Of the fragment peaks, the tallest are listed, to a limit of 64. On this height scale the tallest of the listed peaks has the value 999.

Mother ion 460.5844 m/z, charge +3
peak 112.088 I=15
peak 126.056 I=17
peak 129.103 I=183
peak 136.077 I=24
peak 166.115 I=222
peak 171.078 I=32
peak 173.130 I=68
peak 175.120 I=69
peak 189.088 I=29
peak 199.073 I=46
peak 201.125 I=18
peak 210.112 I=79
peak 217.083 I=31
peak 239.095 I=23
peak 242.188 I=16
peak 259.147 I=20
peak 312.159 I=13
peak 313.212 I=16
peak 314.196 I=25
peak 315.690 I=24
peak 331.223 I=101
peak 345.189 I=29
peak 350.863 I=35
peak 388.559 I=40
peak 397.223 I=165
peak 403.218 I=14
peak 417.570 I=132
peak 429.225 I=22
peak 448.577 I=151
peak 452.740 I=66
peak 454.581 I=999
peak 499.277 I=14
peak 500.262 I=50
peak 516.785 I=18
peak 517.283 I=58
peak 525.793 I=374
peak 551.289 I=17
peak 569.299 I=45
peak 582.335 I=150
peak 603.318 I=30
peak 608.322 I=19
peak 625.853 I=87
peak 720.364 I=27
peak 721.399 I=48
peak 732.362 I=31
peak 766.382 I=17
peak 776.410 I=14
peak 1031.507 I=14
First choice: ESLKEYLADRR, 99%
Chemical formula: C59H98N18O20 | Calculated monoisotopic mass: 1378.7205 Da | Mass error: +7.9 ppm | Matched intensity: 82% | Bond coverage: 8 of 10 | Protein: LON peptidase N-terminal domain and RING finger protein 1 (LONRF1, Q17RB8) | Species: Homo sapiens | Precursor neutral mass: 1378.731 Da | Order taken from the database: K4-E5, A8-D9
Peak annotations:
peak 112.088 I=15 = imm. R-NH3
peak 126.056 I=17 = none
peak 129.103 I=183 = none
peak 136.077 I=24 = imm. Y
peak 166.115 I=222 = y2 2+
peak 171.078 I=32 = none
peak 173.130 I=68 = int(SL-CO)
peak 175.120 I=69 = y1
peak 189.088 I=29 = a2
peak 199.073 I=46 = b2-H2O
peak 201.125 I=18 = int(SL)
peak 210.112 I=79 = none
peak 217.083 I=31 = b2
peak 239.095 I=23 = none
peak 242.188 I=16 = int(LK)
peak 259.147 I=20 = y4 2+
peak 312.159 I=13 = b3-H2O
peak 313.212 I=16 = y2-H2O
peak 314.196 I=25 = y2-NH3
peak 315.690 I=24 = y5 2+
peak 331.223 I=101 = y2
peak 345.189 I=29 = none
peak 350.863 I=35 = y8 3+
peak 388.559 I=40 = y9 3+
peak 397.223 I=165 = y6 2+
peak 403.218 I=14 = none
peak 417.570 I=132 = y10 3+
peak 429.225 I=22 = y3-NH3
peak 448.577 I=151 = none
peak 452.740 I=66 = y7-H2O 2+
peak 454.581 I=999 = p-H2O 3+
peak 499.277 I=14 = y4-H2O
peak 500.262 I=50 = y4-NH3
peak 516.785 I=18 = y8-H2O 2+
peak 517.283 I=58 = y4
peak 525.793 I=374 = y8 2+
peak 551.289 I=17 = none
peak 569.299 I=45 = b5-H2O
peak 582.335 I=150 = y9 2+
peak 603.318 I=30 = b10 2+
peak 608.322 I=19 = none
peak 625.853 I=87 = y10 2+
peak 720.364 I=27 = none
peak 721.399 I=48 = none
peak 732.362 I=31 = b6-H2O
peak 766.382 I=17 = none
peak 776.410 I=14 = y6-NH3
peak 1031.507 I=14 = b9-H2O

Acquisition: The sample material stems from Homo sapiens. Protease used: trypsin. Note that fragmentation was by HCD.